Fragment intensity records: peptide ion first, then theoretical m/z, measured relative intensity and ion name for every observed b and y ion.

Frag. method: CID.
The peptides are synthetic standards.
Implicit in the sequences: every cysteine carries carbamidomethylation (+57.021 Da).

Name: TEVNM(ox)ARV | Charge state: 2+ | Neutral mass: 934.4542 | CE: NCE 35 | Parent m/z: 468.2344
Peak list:
705.371   100 [y6]
662.281   3 [b6]
606.303   50 [y5]
591.244   4 [b5]
492.260   9 [y4]
444.209   3 [b4]
417.711   2 [y7 2+]
409.695   42 [b7 2+]
353.189   17 [y6 2+]
345.224   16 [y3]
330.166   17 [b3]
274.187   8 [y2]
231.098   64 [b2]

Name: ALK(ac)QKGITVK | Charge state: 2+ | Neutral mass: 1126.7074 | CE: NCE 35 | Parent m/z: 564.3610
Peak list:
981.609   27 [b9]
943.594   26 [y8]
882.541   16 [b8]
781.493   25 [b7]
773.488   42 [y7]
668.409   4 [b6]
645.429   25 [y6]
611.388   4 [b5]
528.842   27 [y9 2+]
517.334   36 [y5]
491.308   3 [b9 2+]
483.293   8 [b4]
472.300   100 [y8 2+]
460.313   6 [y4]
441.774   6 [b8 2+]
355.234   35 [b3]
347.229   19 [y3]
246.181   8 [y2]
185.128   4 [b2]

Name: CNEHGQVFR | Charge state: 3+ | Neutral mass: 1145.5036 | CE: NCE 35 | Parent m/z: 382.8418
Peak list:
726.262   2 [b6]
606.336   19 [y5]
598.204   7 [b5]
549.314   7 [y4]
541.182   9 [b4]
493.744   53 [y8 2+]
436.722   49 [y7 2+]
421.256   49 [y3]
413.169   5 [b7 2+]
404.123   9 [b3]
372.201   100 [y6 2+]
363.635   44 [b6 2+]
322.187   49 [y2]
303.672   12 [y5 2+]
299.606   12 [b5 2+]
275.081   16 [b2]
271.095   21 [b4 2+]
211.132   2 [y3 2+]
175.119   14 [y1]

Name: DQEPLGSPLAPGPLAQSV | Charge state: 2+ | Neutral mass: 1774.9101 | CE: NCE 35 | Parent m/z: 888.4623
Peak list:
1443.748   2 [b15]
1403.789   6 [y15]
1372.711   3 [b14]
1193.652   11 [y13]
1162.574   1 [b12]
1136.631   6 [y12]
1105.552   1 [b11]
1049.599   55 [y11]
1008.500   81 [b10]
937.463   40 [b9]
839.462   50 [y9]
824.378   3 [b8]
768.425   100 [y8]
727.326   49 [b7]
671.372   2 [y7]
640.294   5 [b6]
614.351   2 [y6]
583.272   7 [b5]
470.188   2 [b4]
404.214   1 [y4]
373.135   4 [b3]